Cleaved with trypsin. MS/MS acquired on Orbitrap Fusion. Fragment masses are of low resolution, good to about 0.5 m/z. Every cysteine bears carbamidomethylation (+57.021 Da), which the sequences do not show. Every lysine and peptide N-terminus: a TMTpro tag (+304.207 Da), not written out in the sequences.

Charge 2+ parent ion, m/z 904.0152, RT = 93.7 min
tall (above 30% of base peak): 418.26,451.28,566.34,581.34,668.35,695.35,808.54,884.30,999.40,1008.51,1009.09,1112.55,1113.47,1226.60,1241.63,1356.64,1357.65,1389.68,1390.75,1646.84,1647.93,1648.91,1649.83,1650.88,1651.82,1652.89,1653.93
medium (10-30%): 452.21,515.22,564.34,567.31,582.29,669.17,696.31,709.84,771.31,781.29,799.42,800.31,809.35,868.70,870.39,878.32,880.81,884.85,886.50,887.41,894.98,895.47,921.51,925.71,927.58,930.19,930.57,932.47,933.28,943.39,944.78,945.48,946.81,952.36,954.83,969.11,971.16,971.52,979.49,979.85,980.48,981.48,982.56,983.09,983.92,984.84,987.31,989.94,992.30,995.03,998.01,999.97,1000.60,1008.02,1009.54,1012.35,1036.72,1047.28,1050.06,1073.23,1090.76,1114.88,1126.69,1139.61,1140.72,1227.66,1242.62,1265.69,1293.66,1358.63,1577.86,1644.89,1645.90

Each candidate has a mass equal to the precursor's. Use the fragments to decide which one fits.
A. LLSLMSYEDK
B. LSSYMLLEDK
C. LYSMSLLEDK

Chosen: C (LYSMSLLEDK). b and y ion matches: 9 for A, 12 for B and 18 for C.

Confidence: 0.99
Peak annotations: y9 1389.68, y1 451.28, b9 1356.64, b9 M+1 1357.65, y9 M+1 1390.75, b8 1241.63, y4 808.54, y3 695.35, y2 566.34, y6 1008.51, b6 999.40, b1 418.26, b2 581.34, y8 1226.60, b7 1112.55, b3 668.35, b4 799.42, b6-H2O 981.48, b5 886.50, y8 M+1 1227.66, b8 M+1 1242.62, prec-H2O^2+ 894.98, y7 1139.61, y4 M+1 809.35, y3 M+1 696.31, b4-H2O 781.29, y1 M+1 452.21, y2 M+1 567.31, b4 M+1 800.31, b5 M+1 887.41, y5 921.51, y7 M+1 1140.72, b2 M+1 582.29, b6-H2O M+1 982.56, b3 M+1 669.17, a6 971.52, a4 771.31